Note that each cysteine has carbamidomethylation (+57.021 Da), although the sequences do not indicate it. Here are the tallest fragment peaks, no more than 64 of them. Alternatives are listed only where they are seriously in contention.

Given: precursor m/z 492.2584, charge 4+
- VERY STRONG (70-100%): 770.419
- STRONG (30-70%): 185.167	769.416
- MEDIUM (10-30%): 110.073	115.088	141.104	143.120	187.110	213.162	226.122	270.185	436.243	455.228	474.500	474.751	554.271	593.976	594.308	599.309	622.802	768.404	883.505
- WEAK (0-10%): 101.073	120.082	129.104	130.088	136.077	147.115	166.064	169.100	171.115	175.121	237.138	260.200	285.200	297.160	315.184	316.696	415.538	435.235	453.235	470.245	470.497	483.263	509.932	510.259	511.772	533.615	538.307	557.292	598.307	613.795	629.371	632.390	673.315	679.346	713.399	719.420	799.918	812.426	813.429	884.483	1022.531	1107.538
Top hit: APQAAGIIHSDFEHGFIR
Reliability: 99%
PTMs: none; Formula: C89H132N26O25; Theoretical neutral mass: 1964.9857 Da; Mass error: +9.5 ppm; Cleavages seen: 10 of 17; From protein: Ribosome-binding ATPase YchF (ychF, A0AAW9KBN5); Protein positions: 304-321; Protein's organism: Carnobacterium maltaromaticum; Precursor neutral mass: 1965.004 Da
Annotated peaks: 110.073 -> immonium H, 474.500 -> y17 4+, 474.751 -> y17 4+ isotope, 622.802 -> y10 2+, 141.104 -> a2, 554.271 -> y9 2+, 415.538 -> y10 3+, 315.184 -> y5 2+, 101.073 -> immonium Q, 120.082 -> immonium F, 175.121 -> y1, 679.346 -> y11 2+, 169.100 -> b2, 533.615 -> y14 3+, 557.292 -> y15 3+, 1107.538 -> y9, 509.932 -> y13 3+, 613.795 -> y10-H2O 2+, 799.918 -> y14 2+, 297.160 -> b3

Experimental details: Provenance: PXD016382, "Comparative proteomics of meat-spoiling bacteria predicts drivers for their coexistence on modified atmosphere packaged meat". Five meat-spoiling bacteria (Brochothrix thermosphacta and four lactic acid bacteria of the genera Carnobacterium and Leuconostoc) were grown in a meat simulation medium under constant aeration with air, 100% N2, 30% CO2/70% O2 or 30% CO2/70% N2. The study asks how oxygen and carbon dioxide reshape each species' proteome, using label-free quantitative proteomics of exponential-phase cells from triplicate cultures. Experimental condition: material: bacterial cells; medium: meat simulation medium; time: exponential growth phase. Proteins were digested with trypsin. Spectra from Q Exactive HF-X, fragmentation method HCD.